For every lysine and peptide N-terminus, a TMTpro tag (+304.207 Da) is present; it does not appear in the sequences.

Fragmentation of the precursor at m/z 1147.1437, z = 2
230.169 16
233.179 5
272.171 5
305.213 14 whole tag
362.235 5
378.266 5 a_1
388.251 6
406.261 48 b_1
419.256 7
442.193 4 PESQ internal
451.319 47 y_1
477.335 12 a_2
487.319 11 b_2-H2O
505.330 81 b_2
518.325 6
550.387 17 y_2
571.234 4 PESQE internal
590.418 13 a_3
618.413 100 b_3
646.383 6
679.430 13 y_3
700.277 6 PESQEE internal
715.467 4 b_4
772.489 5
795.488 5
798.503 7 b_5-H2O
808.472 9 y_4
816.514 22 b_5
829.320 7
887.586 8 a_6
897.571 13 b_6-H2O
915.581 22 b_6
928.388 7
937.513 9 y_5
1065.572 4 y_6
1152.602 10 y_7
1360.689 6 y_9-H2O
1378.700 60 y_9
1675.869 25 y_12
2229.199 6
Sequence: TVLPTVPESQEEEVK
Posterior probability: 99%
Modified residues: only the fixed ones | Matched intensity: 87% | Backbone bonds with an ion: 13 of 14 | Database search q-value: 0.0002 | Protein match: Zinc finger CCCH domain-containing protein 11A (Zc3h11a, Q6NZF1) | Taxon: Mus musculus | Neutral mass: 2292.273 Da

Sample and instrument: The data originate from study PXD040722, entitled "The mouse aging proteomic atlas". Organism of origin: Mus musculus. Experimental condition: strain: C57BL/6J; genotype: wild type; mixed in run: ages 6, 15, 24 and 30 months. Enzyme used for proteolysis: trypsin. Instrument: Orbitrap Fusion Lumos.